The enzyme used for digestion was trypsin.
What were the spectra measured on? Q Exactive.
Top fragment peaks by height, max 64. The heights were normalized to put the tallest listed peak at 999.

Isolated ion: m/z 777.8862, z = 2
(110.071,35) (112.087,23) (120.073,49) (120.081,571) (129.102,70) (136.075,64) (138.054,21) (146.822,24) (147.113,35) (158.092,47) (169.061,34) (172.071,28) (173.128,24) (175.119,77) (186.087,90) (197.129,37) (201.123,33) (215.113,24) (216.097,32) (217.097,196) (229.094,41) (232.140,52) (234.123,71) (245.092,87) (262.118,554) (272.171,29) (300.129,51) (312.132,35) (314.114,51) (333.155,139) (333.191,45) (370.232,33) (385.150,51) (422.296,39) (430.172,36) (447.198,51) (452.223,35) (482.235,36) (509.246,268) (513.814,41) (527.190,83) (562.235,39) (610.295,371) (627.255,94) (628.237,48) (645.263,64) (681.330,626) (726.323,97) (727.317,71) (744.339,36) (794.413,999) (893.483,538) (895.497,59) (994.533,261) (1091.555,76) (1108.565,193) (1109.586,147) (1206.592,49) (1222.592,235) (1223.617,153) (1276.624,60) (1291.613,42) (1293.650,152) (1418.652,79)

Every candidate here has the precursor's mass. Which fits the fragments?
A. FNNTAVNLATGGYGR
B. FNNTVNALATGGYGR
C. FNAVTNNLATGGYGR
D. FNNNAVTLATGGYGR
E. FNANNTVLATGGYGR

E: FNANNTVLATGGYGR. Looking at matched b and y ions, we get 9 for A, 9 for B, 10 for C, 10 for D and 14 for E.

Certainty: near certain, 99%
Ion assignments:
175.12,y1
232.14,y2
452.22,y4
509.25,y5
610.30,y6
681.33,y7
794.41,y8
893.48,y9
994.53,y10
1108.57,y11
1293.65,y13
262.12,b2
333.16,b3
447.20,b4
158.09,y1-NH3
215.11,y2-NH3
1091.56,y11-NH3
1276.62,y13-NH3
245.09,b2-NH3
430.17,b4-NH3
645.26,b6-NH3
234.12,a2
173.13,internal TV-CO
186.09,internal NA
201.12,internal TV
216.10,internal NT
229.09,internal NN
300.13,internal NAN
112.09,immonium R-NH3
120.08,immonium F
136.08,immonium Y